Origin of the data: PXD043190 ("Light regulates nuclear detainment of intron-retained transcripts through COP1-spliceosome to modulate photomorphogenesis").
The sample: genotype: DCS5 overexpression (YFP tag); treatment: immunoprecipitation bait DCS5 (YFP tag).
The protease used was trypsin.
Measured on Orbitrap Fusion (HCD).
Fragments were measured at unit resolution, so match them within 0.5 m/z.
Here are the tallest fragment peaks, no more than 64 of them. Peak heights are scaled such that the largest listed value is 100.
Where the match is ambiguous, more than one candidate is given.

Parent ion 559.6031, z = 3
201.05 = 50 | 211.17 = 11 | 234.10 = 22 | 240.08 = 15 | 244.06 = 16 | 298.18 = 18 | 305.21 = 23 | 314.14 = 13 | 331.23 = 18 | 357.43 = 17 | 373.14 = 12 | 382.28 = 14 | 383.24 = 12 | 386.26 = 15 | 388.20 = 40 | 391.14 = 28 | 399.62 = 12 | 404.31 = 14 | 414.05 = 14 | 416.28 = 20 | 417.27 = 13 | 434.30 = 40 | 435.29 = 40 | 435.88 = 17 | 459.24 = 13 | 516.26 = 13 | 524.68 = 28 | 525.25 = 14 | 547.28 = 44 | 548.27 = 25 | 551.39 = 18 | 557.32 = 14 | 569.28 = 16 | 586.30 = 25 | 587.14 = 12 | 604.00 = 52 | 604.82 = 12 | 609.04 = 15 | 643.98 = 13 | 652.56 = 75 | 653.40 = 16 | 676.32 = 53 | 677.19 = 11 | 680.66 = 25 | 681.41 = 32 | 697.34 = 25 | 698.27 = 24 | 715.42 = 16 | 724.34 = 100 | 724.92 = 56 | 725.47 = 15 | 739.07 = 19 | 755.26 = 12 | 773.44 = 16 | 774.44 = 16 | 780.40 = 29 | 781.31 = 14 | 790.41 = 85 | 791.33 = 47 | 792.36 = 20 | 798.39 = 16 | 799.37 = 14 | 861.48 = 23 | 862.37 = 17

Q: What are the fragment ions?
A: 790.41 is y7 | 676.32 is y6 | 201.05 is b2 | 791.33 is y7 13C | 547.28 is y5 | 434.30 is y4 | 697.34 is b6-18 | 861.48 is y8 | 305.21 is y3 | 234.10 is y2 | 739.07 is y13(2+) | 715.42 is b6 | 798.39 is b7-18 | 569.28 is b5-18 | 677.19 is y6 13C

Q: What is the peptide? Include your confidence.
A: EAEKEQTANELEASK [0.99]

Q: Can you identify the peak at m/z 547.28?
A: For m/z 547.28, the assignment is y5: the last 5 residues (LEASK), charge 1+.

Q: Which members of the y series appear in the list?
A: y2, y3, y4, y5, y6, y7, y8 and y13.